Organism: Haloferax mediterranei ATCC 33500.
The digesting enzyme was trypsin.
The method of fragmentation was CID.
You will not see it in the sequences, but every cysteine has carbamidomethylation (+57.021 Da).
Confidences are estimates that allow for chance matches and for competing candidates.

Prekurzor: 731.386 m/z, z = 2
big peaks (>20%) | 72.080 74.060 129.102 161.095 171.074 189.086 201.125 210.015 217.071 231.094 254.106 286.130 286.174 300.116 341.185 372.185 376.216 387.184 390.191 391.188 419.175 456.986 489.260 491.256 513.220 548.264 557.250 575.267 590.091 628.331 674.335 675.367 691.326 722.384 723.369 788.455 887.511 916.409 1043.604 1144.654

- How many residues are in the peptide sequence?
  15 residues in total.

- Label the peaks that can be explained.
  390.191 -> y4; 489.260 -> y5; 675.367 -> y7; 788.455 -> y8; 887.511 -> y9; 1043.604 -> y11; 1144.654 -> y12; 189.086 -> b2; 419.175 -> b4; 575.267 -> b6; 674.335 -> b7; 129.102 -> y1-H2O; 372.185 -> y4-H2O; 171.074 -> b2-H2O; 300.116 -> b3-H2O; 557.250 -> b6-H2O; 74.060 -> a1; 161.095 -> a2; 722.384 -> parent-H2O++; 201.125 -> int LS; 231.094 -> int ET; 286.174 -> int SVV; 387.184 -> int ETGV; 72.080 -> imm(V)

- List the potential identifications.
  TSETGVVLSVVADGK, probability 0.90

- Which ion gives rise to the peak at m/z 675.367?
  m/z 675.367 is assigned as y7, that is, the last 7 residues (SVVADGK), charge 1+.

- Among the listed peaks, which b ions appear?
  b2, b4, b6 and b7.

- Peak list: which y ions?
  y4, y5, y7, y8, y9, y11 and y12.